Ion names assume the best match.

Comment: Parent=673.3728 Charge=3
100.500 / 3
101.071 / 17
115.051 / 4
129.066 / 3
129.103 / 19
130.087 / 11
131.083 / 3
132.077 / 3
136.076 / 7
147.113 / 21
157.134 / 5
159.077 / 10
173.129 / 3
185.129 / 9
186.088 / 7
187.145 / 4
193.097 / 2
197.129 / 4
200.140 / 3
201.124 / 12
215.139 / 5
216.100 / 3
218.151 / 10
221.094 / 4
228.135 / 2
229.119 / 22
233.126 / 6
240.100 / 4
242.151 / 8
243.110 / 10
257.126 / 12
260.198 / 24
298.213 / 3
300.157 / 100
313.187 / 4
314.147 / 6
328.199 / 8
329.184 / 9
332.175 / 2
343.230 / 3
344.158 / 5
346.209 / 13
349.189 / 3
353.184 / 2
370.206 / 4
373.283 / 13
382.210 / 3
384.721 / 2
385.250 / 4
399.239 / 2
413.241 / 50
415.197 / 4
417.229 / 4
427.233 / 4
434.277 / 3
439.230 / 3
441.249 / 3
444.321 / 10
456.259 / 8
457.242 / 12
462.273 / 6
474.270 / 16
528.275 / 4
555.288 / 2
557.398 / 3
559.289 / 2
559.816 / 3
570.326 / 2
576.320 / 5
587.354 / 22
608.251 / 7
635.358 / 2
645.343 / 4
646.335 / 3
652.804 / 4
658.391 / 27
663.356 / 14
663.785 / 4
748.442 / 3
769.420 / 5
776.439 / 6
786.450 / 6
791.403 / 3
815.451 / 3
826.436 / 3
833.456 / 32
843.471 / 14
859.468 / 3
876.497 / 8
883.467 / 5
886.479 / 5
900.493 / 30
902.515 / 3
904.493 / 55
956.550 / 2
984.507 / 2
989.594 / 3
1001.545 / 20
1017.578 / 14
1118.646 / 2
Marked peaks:
m/z 147.113: y1
m/z 218.151: y2
m/z 346.209: y3
m/z 474.270: y4
m/z 587.354: y5
m/z 658.391: y6
m/z 786.450: y7
m/z 843.471: y8
m/z 900.493: y9
m/z 1001.545: y10
m/z 349.189: b3
m/z 462.273: b4
m/z 576.320: b5
m/z 663.356: b6
m/z 332.175: b6²⁺
m/z 776.439: b7
m/z 833.456: b8
m/z 417.229: b8²⁺
m/z 904.493: b9
m/z 1017.578: b10
m/z 559.816: b11²⁺
m/z 129.103: y1-H2O
m/z 130.087: y1-NH3
m/z 200.140: y2-H2O
m/z 201.124: y2-NH3
m/z 328.199: y3-H2O
m/z 329.184: y3-NH3
m/z 456.259: y4-H2O
m/z 457.242: y4-NH3
m/z 570.326: y5-NH3
m/z 769.420: y7-NH3
m/z 883.467: y9-NH3
m/z 984.507: y10-NH3
m/z 559.289: b5-NH3
m/z 645.343: b6-H2O
m/z 815.451: b8-H2O
m/z 886.479: b9-H2O
m/z 434.277: a4
m/z 635.358: a6
m/z 748.442: a7
m/z 876.497: a9
m/z 115.051: int GG
m/z 129.066: int GA
m/z 131.083: int TG-CO
m/z 157.134: int AL-CO
m/z 159.077: int TG
m/z 185.129: int AL
m/z 186.088: int GQ
m/z 187.145: int LT-CO
m/z 193.097: int GY-CO
m/z 197.129: int LT-H2O
m/z 215.139: int LT
m/z 216.100: int TGG
m/z 221.094: int GY
m/z 228.135: int IN
m/z 242.151: int LQ
m/z 243.110: int GGQ
m/z 257.126: int QQ
m/z 313.187: int QAL
m/z 314.147: int GGQA
m/z 344.158: int TGGQ
m/z 441.249: int QALQ
m/z 101.071: Imm-Q
m/z 136.076: Imm-Y
Best match: KGYINSLGALTGGQALQQAK
Estimated probability: 0.99
Precursor error: +0.5 ppm | Matched intensity: 65% | Order not fixed by the main ion series: K1-Y3

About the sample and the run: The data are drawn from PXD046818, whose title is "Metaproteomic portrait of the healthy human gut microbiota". The sample: organism: human gut metagenome; material: feces; clinical group: healthy. The proteins were cleaved with trypsin. The spectra come from orbitrap, and fragmentation was by HCD.